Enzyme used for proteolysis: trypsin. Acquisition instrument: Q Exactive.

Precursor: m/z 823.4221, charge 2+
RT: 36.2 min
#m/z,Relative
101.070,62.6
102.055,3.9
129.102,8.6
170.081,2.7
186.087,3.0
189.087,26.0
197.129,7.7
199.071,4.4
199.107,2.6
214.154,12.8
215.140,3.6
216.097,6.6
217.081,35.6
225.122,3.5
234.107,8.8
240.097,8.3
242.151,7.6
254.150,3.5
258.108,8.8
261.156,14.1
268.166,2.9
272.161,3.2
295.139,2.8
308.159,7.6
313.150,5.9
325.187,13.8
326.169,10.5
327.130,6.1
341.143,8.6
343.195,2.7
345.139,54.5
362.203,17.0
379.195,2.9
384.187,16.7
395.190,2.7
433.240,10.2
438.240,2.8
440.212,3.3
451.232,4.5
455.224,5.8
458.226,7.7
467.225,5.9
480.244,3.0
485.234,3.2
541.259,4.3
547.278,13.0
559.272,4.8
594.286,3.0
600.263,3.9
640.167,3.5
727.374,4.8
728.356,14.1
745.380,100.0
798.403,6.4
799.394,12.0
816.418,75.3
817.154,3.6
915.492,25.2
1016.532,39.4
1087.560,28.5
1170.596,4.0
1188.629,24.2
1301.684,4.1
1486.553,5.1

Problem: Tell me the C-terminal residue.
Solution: Residue: lysine (K).

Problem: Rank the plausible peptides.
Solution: SEQLTATVAPTNATNK [high, 99%]

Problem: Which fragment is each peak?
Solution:
261.156: y2
362.203: y3
433.240: y4
547.278: y5
745.380: y7
816.418: y8
915.492: y9
1016.532: y10
1087.560: y11
1188.629: y12
1301.684: y13
217.081: b2
345.139: b3
458.226: b4
559.272: b5
129.102: y1-H2O
727.374: y7-H2O
728.356: y7-NH3
798.403: y8-H2O
799.394: y8-NH3
1170.596: y12-H2O
199.071: b2-H2O
327.130: b3-H2O
440.212: b4-H2O
541.259: b5-H2O
189.087: a2
186.087: int. NA
197.129: int. LT-H2O
199.107: int. PT
214.154: int. QL-CO
215.140: int. LT
216.097: int. TN
240.097: int. EQ-H2O
242.151: int. QL
254.150: int. ATV-H2O
258.108: int. EQ
268.166: int. VAP
272.161: int. ATV
295.139: int. PTN-H2O
313.150: int. PTN
325.187: int. QLT-H2O
343.195: int. QLT
384.187: int. APTN
485.234: int. PTNAT
101.070: imm. Q
102.055: imm. E

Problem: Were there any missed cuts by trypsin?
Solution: No missed cleavages.

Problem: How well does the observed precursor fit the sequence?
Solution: The m/z should be 823.4232 in theory, so the error is -1.4 ppm.

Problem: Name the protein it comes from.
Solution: BIG2 domain-containing protein (HMPREF9195_01118, A0AA87TEW6, Treponema medium), residues 58 to 73 (other genes whose proteins hold it: 1).

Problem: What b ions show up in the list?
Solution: b2, b3, b4 and b5.